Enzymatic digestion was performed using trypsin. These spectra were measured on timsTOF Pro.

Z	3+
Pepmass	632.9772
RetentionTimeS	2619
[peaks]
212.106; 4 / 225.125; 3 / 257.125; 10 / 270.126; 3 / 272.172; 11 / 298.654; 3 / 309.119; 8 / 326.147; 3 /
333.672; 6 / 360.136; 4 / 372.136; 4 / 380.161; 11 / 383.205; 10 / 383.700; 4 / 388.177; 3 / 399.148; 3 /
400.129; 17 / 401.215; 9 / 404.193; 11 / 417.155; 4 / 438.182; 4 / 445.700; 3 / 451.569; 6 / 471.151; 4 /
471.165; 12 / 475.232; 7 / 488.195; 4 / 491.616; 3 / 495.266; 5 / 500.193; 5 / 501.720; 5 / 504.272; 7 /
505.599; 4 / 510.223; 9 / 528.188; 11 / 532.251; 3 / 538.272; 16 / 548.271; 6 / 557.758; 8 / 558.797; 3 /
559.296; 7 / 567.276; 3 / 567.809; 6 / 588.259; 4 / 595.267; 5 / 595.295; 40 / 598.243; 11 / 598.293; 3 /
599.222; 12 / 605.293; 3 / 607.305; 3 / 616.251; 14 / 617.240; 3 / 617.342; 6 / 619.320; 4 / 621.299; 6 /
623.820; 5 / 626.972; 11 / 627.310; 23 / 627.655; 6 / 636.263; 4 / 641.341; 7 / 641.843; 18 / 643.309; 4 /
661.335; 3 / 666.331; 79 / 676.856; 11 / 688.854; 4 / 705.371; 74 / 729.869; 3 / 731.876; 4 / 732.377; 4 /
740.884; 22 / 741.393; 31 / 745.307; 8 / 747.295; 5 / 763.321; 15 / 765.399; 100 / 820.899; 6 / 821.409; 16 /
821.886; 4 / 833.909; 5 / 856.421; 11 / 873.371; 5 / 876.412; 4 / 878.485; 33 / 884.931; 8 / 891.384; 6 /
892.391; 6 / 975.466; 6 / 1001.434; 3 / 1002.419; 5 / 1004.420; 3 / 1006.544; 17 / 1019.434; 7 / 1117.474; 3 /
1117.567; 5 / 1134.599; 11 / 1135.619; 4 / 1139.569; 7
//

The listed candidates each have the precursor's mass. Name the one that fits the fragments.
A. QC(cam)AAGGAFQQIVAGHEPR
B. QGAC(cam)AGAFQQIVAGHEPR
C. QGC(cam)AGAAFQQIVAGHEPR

B fits best. b and y ions matched in the spectrum: 22 for A, 26 for B and 22 for C.

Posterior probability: 99%
Peak assignments:
257.125: b3
272.172: y2
333.672: y6^2
360.136: int. GAC(cam)A
383.205: y7^2
399.148: b4-H2O
400.129: b4-NH3
401.215: y3
404.193: int. FQQ
417.155: b4
471.165: b5-NH3
475.232: int. AFQQ
488.195: b5
495.266: y9-NH3^2
528.188: b6-NH3
538.272: y4
558.797: y10-H2O^2
559.296: y10-NH3^2
567.809: y10^2
588.259: a7
595.295: y5
598.243: b7-H2O
599.222: b7-NH3
616.251: b7
626.972: parent-H2O^3
627.310: parent-NH3^3
641.341: y11^2
666.331: y6
676.856: y12^2
705.371: y13^2
731.876: y14-H2O^2
732.377: y14-NH3^2
740.884: y14^2
745.307: b8-H2O
763.321: b8
765.399: y7
820.899: y15^2
856.421: y16^2
873.371: b9-H2O
876.412: y17-NH3^2
878.485: y8
884.931: y17^2
891.384: b9
892.391: b9+i
1001.434: b10-H2O
1002.419: b10-NH3
1006.544: y9
1019.434: b10
1117.567: y10-NH3
1134.599: y10